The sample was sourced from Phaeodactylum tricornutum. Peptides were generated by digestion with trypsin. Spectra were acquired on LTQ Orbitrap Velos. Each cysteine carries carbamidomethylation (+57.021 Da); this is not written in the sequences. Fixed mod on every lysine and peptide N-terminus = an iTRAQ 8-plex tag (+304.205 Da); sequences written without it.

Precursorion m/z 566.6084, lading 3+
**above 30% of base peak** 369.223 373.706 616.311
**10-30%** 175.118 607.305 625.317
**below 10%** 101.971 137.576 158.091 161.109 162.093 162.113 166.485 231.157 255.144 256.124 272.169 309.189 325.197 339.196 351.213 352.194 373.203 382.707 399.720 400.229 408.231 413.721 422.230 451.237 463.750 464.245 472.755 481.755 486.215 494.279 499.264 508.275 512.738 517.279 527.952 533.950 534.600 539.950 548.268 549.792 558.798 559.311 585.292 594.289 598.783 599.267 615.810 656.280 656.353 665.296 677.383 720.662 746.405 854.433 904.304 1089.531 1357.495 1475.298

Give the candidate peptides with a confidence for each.
RSES[Phospho]PTATDPPR
Chance of being right: 99%
Next best: n/a

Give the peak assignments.
- y3+, 369.223
- b9-H3PO4++, 616.311
- b4-H3PO4++, 373.706
- y1+, 175.118
- p-H3PO4+++, 533.950
- y8+, 854.433
- b4-H3PO4+, 746.405
- y3-NH3+, 352.194
- b6-H3PO4++, 472.755
- y3-H2O+, 351.213
- b6-H2O++, 512.738
- b9++, 665.296
- b3++, 339.196
- b7-H3PO4++, 508.275
- b8-H3PO4++, 558.798
- y2+, 272.169
- y2-NH3+, 255.144
- b5-H3PO4++, 422.230
- b8-H2O++, 598.783
- b1++, 231.157
- internal PTATD, 486.215
- b3+, 677.383
- y5+, 585.292
- b8-NH3++, 599.267
- y1-NH3+, 158.091